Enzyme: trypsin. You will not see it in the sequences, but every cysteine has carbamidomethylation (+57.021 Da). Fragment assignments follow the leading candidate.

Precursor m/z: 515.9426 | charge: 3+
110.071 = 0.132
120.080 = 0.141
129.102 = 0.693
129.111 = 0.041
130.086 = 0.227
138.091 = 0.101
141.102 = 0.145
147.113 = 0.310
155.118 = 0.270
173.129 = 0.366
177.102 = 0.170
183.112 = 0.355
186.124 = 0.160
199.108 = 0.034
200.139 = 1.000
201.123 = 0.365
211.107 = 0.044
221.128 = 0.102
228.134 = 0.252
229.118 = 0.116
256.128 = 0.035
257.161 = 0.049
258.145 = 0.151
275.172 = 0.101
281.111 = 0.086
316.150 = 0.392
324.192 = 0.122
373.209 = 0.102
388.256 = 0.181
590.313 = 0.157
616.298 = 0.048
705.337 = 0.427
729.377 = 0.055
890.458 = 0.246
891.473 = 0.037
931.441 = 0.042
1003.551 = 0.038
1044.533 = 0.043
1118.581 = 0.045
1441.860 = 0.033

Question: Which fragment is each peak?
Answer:
200.139,a2+
129.102,y1-H2O+
705.337,y6+
316.150,internal-SLD
173.129,internal-LS-CO
201.123,internal-LS
183.112,internal-LS-H2O
147.113,y1+
228.134,b2+
890.458,y8+
130.086,y1-NH3+
388.256,y3+
186.124,internal-GK
590.313,y5+
258.145,y2-NH3+
229.118,internal-LD
138.091,y2++
275.172,y2+
257.161,y2-H2O+
1118.581,y10+
211.107,b2-NH3+
1003.551,y9+

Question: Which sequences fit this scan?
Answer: NLSLDLGKN[+0.9840]SDLQK
Estimated confidence: almost certain

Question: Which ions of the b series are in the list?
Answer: b2.

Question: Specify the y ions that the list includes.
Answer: y1, y2, y3, y5, y6, y8, y9 and y10.